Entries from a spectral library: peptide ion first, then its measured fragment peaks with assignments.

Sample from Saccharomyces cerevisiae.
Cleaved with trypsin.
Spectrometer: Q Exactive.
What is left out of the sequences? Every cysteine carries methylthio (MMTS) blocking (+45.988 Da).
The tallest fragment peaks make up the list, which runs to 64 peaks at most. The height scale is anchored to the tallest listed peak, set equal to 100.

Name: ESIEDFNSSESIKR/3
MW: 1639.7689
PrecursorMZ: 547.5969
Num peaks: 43
120.081 100 immonium F
126.055 16
129.102 59
130.086 30
136.075 35
141.102 11
147.112 19
169.133 9
171.076 13
173.128 36
175.118 84 y1
189.087 9 a2
197.127 11
199.069 26 b2-H2O
215.138 11 internal IE-CO
217.081 17 b2
223.155 13
233.130 31
235.107 32
243.133 17 internal IE
245.076 13 internal ED
251.148 10
261.127 10
266.150 12
284.160 14
288.203 9
303.213 16 y2
312.154 13 b3-H2O
323.127 9
460.743 11 y8(2+)
471.301 13
503.330 34 y4
530.260 9
533.278 9
534.281 47 y9(2+)
591.788 12 y10(2+)
647.305 46 y11-H2O(2+)
656.311 12 y11(2+)
663.321 11
719.400 44 y6
806.433 59 y7
842.389 16
920.472 48 y8
Posterior probability: 99%